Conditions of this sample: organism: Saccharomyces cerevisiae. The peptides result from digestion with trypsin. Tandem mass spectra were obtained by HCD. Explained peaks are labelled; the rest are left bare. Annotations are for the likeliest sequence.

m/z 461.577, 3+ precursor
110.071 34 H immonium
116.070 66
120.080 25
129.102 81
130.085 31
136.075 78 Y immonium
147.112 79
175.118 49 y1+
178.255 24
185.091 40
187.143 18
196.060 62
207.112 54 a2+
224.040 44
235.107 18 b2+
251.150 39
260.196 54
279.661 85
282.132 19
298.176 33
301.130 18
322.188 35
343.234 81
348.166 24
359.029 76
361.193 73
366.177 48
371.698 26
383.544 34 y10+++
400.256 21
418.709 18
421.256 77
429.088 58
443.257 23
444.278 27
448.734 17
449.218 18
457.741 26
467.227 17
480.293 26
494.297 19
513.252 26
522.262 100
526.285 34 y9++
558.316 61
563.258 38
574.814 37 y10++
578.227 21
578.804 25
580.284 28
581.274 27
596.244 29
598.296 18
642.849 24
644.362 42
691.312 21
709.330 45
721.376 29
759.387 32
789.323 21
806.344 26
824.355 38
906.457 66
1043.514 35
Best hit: YAPSVQLNHTPR
Assignment confidence: 0.90
Other possibilities: n/a
Chemical formula: C61H95N19O18
Theoretical neutral mass: 1381.7102 Da
Explained intensity: 13%
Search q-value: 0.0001
Order taken from the database: Y1-A2, S4-P11